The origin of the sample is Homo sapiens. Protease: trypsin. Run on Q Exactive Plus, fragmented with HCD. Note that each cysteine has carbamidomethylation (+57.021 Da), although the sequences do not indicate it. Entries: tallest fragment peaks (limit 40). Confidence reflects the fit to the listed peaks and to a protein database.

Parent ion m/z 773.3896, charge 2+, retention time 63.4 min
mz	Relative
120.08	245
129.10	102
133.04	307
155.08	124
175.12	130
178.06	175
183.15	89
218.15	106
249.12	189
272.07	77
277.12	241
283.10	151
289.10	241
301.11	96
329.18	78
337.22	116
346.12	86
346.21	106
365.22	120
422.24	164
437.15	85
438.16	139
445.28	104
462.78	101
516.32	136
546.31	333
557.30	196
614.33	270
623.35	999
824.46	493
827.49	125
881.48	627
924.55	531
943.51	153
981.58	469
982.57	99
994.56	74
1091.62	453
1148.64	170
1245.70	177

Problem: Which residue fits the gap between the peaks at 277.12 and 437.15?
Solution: A residue mass of 160.03, that of cysteine (C) with carbamidomethylation, matches the observed gap of 160.03.

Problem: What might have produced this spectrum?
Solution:
#1 FECQGPPTLAVQAK | near certain

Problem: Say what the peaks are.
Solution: 120.08 Imm-F, 129.10 y1-H2O, 133.04 Imm-C(cam), 218.15 y2, 249.12 a2, 277.12 b2, 329.18 y3-NH3, 346.12 internal CQG, 346.21 y3, 437.15 b3, 445.28 y4, 462.78 y9++, 516.32 y5, 546.31 y11-H2O++, 827.49 y8, 924.55 y9, 981.58 y10, 1091.62 y11-H2O

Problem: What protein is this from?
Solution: Slit homolog 1 protein (SLIT1, O75093), residues 912 to 925.

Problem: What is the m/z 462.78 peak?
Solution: At m/z 462.78: y9++, corresponding to the last 9 residues (PPTLAVQAK), charge 2+.

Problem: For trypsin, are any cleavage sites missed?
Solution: Count: 0.

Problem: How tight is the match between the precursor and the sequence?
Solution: With a calculated m/z of 773.3901, the error comes to -0.7 ppm.